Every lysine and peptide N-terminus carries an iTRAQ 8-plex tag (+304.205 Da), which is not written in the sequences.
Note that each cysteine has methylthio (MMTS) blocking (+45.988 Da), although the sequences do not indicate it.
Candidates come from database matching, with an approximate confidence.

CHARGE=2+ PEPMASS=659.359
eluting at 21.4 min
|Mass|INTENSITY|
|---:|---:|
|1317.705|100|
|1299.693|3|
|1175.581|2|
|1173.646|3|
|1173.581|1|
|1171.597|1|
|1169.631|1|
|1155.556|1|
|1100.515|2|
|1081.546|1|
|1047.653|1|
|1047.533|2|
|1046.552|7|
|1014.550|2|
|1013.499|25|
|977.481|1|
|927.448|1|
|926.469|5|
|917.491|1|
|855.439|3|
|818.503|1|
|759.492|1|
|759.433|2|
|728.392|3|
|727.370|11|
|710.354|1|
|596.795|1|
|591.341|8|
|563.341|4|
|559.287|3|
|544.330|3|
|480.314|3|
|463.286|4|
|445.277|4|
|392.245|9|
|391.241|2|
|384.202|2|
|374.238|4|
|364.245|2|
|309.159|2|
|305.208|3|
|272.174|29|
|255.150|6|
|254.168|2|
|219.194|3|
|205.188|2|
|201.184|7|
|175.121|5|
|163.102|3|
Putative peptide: SAQPASAEPR (0.99)
Formula: C48[13C]7H92N17[15N]O19
Intensity explained: 69%
Matched peaks: y1 = 175.12; y2-NH3 = 255.15; y2 = 272.17; a1 = 364.25; b1 = 392.25; b2-H2O = 445.28; b2 = 463.29; y5 = 559.29; a3 = 563.34; b3 = 591.34; y7-NH3 = 710.35; y7 = 727.37; b5 = 759.43; y8 = 855.44; b7 = 917.49; y9 = 926.47; b8 = 1046.55; precursor = 1317.71

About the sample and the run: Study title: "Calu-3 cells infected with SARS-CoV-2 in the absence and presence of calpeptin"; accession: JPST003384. The biological source of the sample is Homo sapiens. Recorded for this sample: strain: Calu-3; material: cells. Proteins were subjected to digestion with trypsin. The peptides were measured on TripleTOF 5600.